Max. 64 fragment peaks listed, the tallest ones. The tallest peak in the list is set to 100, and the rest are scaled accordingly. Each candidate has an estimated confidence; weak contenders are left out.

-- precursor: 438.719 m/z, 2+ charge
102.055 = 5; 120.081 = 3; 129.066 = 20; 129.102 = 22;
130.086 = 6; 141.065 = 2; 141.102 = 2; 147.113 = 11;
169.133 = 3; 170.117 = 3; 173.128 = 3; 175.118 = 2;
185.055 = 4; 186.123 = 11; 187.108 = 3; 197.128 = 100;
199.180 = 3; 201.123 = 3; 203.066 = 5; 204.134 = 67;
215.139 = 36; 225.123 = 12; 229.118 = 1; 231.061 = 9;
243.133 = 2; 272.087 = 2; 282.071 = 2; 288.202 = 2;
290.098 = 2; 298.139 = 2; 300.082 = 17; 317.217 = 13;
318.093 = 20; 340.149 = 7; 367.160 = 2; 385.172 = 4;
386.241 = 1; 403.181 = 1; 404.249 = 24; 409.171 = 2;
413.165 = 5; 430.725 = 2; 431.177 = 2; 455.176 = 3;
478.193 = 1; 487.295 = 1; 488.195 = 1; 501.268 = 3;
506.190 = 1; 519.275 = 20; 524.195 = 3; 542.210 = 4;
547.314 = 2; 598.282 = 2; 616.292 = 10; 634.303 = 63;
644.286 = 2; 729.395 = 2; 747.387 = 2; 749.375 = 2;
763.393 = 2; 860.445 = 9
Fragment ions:
  204.134 y2
  634.303 y6
  215.139 a2
  404.249 y4
  129.102 y1-H2O
  318.093 int(DDS)
  519.275 y5
  300.082 int(DDS-H2O)
  317.217 y3
  225.123 b2-H2O
  186.123 y2-H2O
  147.113 y1
  616.292 y6-H2O
  231.061 int(DD)
  340.149 b3-H2O
  130.086 y1-NH3
  102.055 a1
  203.066 int(DS)
  542.210 b5-H2O
  185.055 int(DS-H2O)
  187.108 y2-NH3
  173.128 int(SI-CO)
  455.176 b4-H2O
  501.268 y5-H2O
  201.123 int(SI)
  747.387 y7
  243.133 b2
  431.177 int(IDDS)
  229.118 int(ID)
  386.241 y4-H2O
Best candidate: EIDDSIGK
ID confidence: 99%
Other possibilities: none in contention
Modified residues: none; Theoretical neutral mass: 875.4236 Da; Order taken from the database: none

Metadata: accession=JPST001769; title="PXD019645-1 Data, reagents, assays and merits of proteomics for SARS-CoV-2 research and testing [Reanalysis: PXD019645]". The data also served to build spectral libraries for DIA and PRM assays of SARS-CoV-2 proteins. Peptides were generated by digestion with trypsin. Instrument = Orbitrap Fusion Lumos.